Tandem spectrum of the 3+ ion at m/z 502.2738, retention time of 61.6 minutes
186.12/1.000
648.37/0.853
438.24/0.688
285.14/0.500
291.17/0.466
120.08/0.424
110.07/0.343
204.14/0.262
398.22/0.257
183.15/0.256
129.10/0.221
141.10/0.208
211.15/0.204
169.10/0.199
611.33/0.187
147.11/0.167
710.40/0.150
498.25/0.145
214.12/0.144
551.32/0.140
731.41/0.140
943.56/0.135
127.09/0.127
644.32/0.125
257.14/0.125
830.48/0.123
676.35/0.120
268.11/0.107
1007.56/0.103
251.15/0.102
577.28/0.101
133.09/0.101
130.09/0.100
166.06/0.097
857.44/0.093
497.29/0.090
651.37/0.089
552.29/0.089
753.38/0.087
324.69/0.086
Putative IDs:
1) NVFHLVM(ox)PLFSGK, 99%
Molecular formula: C71H109N17O17S
Theoretical neutral mass: 1503.7908 Da
Mass error: +5.8 ppm
Share of listed intensity explained: 84%
Source protein: Nuclear exosome regulator NRDE2 (NRDE2, Q9H7Z3)
Order taken from the database: N1-V2, F3-H4
Annotated peaks:
  147.11 y1
  204.14 y2
  291.17 y3
  438.24 y4
  551.32 y5
  648.37 y6
  324.69 y6++
  1007.56 y9
  214.12 b2
  498.25 b4
  611.33 b5
  710.40 b6
  857.44 b7
  129.10 y1-H2O
  130.09 y1-NH3
  731.41 y7-CH4SO
  830.48 y8-CH4SO
  943.56 y9-CH4SO
  186.12 a2
  183.15 PL-CO internal
  211.15 PL internal
  251.15 HL internal
  257.14 FH-CO internal
  285.14 FH internal
  398.22 FHL internal
  497.29 VFHL internal
  110.07 H immonium
  120.08 F immonium

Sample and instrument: This sample is of Homo sapiens origin. The sample: strain: HEK293; material: cells; fraction: 14. The digest was prepared with trypsin. The experiment used HCD for fragmentation.